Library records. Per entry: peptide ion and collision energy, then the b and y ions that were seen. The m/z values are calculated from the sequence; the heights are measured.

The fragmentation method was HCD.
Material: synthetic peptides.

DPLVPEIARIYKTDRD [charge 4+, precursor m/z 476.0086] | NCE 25
134.045,3 y1; 213.087,5 b2; 253.614,1 y4++
290.146,1 y2; 326.171,12 b3; 405.173,1 y3
417.567,3 y10+++; 425.239,5 b4; 492.932,100 y12+++
506.221,2 y4; 525.954,27 y13+++; 563.649,5 y14+++
569.304,3 y9++; 596.000,3 y15+++; 625.846,6 y10++
651.335,1 b6; 690.367,5 y11++; 738.894,25 y12++
788.428,1 y13++

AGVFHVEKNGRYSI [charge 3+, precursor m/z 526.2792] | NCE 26
110.071,3 immonium H; 129.066,10 b2; 132.102,29 y1
228.134,13 b3; 355.185,5 y6++; 375.203,3 b4
419.233,9 y7++; 434.737,7 b8++; 483.754,4 y8++
491.759,5 b9++; 512.262,4 b5; 520.270,17 b10++
533.288,17 y9++; 595.320,13 y5; 601.817,42 y10++
611.330,5 b6; 675.352,100 y11++; 709.363,19 y6
723.368,9 b13++; 724.886,37 y12++; 740.373,12 b7
753.397,72 y13++; 868.468,4 b8; 1065.569,3 y9

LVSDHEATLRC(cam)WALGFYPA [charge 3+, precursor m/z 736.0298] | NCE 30
187.108,100 y2; 213.160,1 b2; 300.192,1 b3
350.171,7 y3; 415.219,1 b4; 552.278,2 b5
641.814,2 b11++; 681.320,3 b6; 734.854,7 b12++
752.357,1 b7; 770.372,20 b13++; 826.914,14 b14++
853.405,1 b8; 855.425,50 b15++; 928.959,33 b16++
953.949,1 y16++; 966.489,1 b9; 1010.491,12 b17++
1122.590,1 b10; 1240.593,1 y10; 1282.621,1 b11
1468.700,1 b12; 1539.737,1 b13; 1652.821,1 b14
1709.843,1 b15; 1856.911,1 b16

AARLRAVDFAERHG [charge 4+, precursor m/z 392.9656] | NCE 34
143.081,1 b2; 185.103,1 y3++; 213.098,7 y2
249.625,1 y4++; 284.688,5 b5++; 285.143,3 y5++
299.183,2 b3; 320.206,3 b6++; 358.677,3 y6++
369.199,7 y3; 369.740,6 b7++; 412.267,1 b4
416.191,1 y7++; 424.227,1 y11+++; 427.254,100 b8++
452.921,4 b12+++; 476.260,1 y12+++; 498.242,17 y4
498.608,1 b13+++; 500.788,9 b9++; 536.307,3 b10++
569.279,13 y5; 600.828,2 b11++; 635.836,1 y11++
678.878,1 b12++; 716.347,2 y6; 831.374,1 y7

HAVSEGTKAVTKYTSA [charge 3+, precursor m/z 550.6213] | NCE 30
177.087,37 y2; 209.103,100 b2; 278.135,21 y3
308.172,25 b3; 385.208,6 y7++; 395.204,9 b4
405.709,8 b8++; 441.227,50 b9++; 484.774,21 y9++
490.762,20 b10++; 524.246,26 b5; 541.285,16 b11++
563.809,22 y11++; 569.293,15 y5; 581.268,25 b6
605.333,31 b12++; 628.330,6 y12++; 670.341,49 y6
671.846,18 y13++; 682.315,51 b7; 686.865,33 b13++
721.380,55 y14++; 737.388,20 b14++; 756.899,47 y15++
769.409,40 y7; 780.904,5 b15++; 810.410,10 b8
840.446,49 y8; 968.541,7 y9

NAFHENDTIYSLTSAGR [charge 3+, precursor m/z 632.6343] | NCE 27
175.119,3 y1; 186.087,2 b2; 232.140,5 y2
246.132,1 y5++; 302.674,2 y6++; 303.178,11 y3
333.156,1 b3; 390.210,37 y4; 414.667,2 b7++
427.722,11 y8++; 465.191,18 b8++; 470.215,3 b4
484.264,1 y9++; 491.257,100 y5; 521.733,7 b9++
599.257,6 b5; 603.265,5 b10++; 604.341,44 y6
646.781,7 b11++; 691.373,80 y7; 713.300,4 b6
753.847,3 b13++; 782.374,1 y14++; 828.327,10 b7
854.437,84 y8; 855.908,1 y15++; 929.375,52 b8
967.521,7 y9; 1042.459,51 b9; 1205.522,7 b10
1292.554,4 b11

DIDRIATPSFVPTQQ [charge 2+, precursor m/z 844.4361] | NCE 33
147.076,10 y1; 229.118,1 b2; 275.135,20 y2
344.145,1 b3; 376.183,9 y3; 393.211,1 b7++
473.235,100 y4; 485.254,1 b9++; 500.246,5 b4
558.788,1 b10++; 572.304,7 y5; 608.322,1 b11++
613.330,2 b5; 656.848,1 b12++; 684.367,8 b6
785.415,15 b7; 882.468,1 b8; 903.457,4 y8
969.500,4 b9; 1004.505,1 y9; 1116.568,16 b10
1188.626,18 y11; 1215.637,38 b11; 1413.737,1 b13

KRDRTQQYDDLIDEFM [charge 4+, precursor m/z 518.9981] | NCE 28
150.058,73 y1; 297.127,19 y2; 359.525,1 b8+++
397.867,8 b9+++; 400.230,1 b3; 426.169,1 y3
436.209,18 b10+++; 457.252,5 b7++; 473.904,3 b11+++
511.599,2 b12+++; 538.783,3 b8++; 541.196,3 y4
549.941,16 b13+++; 592.955,4 b14+++; 596.297,10 b9++
653.810,100 b10++; 710.352,73 b11++; 766.894,26 b12++
824.408,38 b13++; 888.929,66 b14++

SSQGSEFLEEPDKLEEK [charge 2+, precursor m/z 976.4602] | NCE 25
147.113,18 y1; 175.071,3 b2; 276.155,52 y2
303.130,6 b3; 360.151,12 b4; 405.198,22 y3
447.183,8 b5; 518.282,20 y4; 576.226,14 b6
646.377,42 y5; 688.851,4 y11++; 723.294,16 b7
753.372,7 y12++; 796.888,8 y13++; 825.399,37 y14++
836.378,17 b8; 838.886,3 b15++; 858.457,100 y7
889.428,33 y15++; 903.407,9 b16++; 932.944,16 y16++
965.421,17 b9; 987.499,61 y8; 1094.464,29 b10
1116.542,57 y9; 1229.626,46 y10; 1306.543,9 b12
1376.694,39 y11; 1434.638,4 b13; 1505.737,13 y12
1547.722,12 b14; 1592.769,7 y13; 1649.791,13 y14
1676.765,28 b15; 1805.808,7 b16

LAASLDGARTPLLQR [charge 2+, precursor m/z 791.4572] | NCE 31
175.119,15 y1; 185.128,6 b2; 256.166,3 b3
303.178,1 y2; 343.198,3 b4; 416.262,1 y3
477.796,1 y8++; 506.307,100 y9++; 563.820,3 y10++
571.309,2 b6; 626.398,6 y5; 663.878,1 y12++
699.397,2 y13++; 727.446,5 y6; 734.915,2 y14++
855.468,3 b9; 956.516,3 b10; 1166.653,2 b12
1279.737,2 b13; 1407.795,5 b14

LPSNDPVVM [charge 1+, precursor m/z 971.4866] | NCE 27
211.144,8 b2; 249.127,5 y2; 412.219,8 b4
445.248,41 y4; 527.246,100 b5; 624.299,4 b6
674.318,5 y6; 723.367,48 b7; 822.436,59 b8
858.403,21 y8

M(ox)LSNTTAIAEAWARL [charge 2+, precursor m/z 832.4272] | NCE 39
132.102,9 y1; 261.127,99 b2; 288.203,15 y2
348.159,21 b3; 359.240,19 y3; 462.202,5 b4
545.319,23 y4; 563.249,5 b5; 616.357,60 y5
745.399,26 y6; 816.436,100 y7; 929.520,48 y8
1000.557,55 y9; 1101.605,53 y10; 1202.653,30 y11
1316.696,32 y12; 1403.728,59 y13; 1516.812,4 y14